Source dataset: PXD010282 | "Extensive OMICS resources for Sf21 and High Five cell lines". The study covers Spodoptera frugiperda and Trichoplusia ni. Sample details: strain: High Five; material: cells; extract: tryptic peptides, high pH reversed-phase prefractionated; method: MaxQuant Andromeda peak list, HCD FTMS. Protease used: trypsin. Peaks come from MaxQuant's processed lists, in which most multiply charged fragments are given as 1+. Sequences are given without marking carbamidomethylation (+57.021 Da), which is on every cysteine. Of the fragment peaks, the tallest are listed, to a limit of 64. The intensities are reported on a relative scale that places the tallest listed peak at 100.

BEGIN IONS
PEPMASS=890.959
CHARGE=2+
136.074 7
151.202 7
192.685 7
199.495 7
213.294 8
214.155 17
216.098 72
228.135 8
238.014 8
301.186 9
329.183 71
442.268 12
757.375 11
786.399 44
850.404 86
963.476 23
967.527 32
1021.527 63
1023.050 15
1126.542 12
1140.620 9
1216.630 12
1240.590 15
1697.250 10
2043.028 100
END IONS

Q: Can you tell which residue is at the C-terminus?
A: The residue is lysine (K).

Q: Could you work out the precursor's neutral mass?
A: Neutral mass: 1779.903 Da; formula: (m/z − 1.00728) × 2.

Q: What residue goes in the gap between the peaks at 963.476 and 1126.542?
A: The observed gap, 163.066, agrees with the residue mass of tyrosine (Y), 163.063.

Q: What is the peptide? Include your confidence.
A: TNLIVNYLPQTM[Oxidation]TEK [99%]

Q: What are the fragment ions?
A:
y7 850.40
y8 963.48
y9 1126.54
y10 1240.59
b2 216.10
b3 329.18
b4 442.27
y7-CH4SO 786.40
a3 301.19
internal-NL 228.14
imm(Y) 136.07

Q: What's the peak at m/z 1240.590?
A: m/z 1240.590 is due to y10, that is, the last 10 residues (NYLPQTMTEK), charge 1+.

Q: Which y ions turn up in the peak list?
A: y7, y8, y9 and y10.

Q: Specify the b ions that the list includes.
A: b2, b3 and b4.

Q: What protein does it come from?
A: SFRICE_024931 (SFRICE_024931, A0A2H1VNR0, Spodoptera frugiperda), residues 63 to 77 (not unique: other genes encoding it, 2).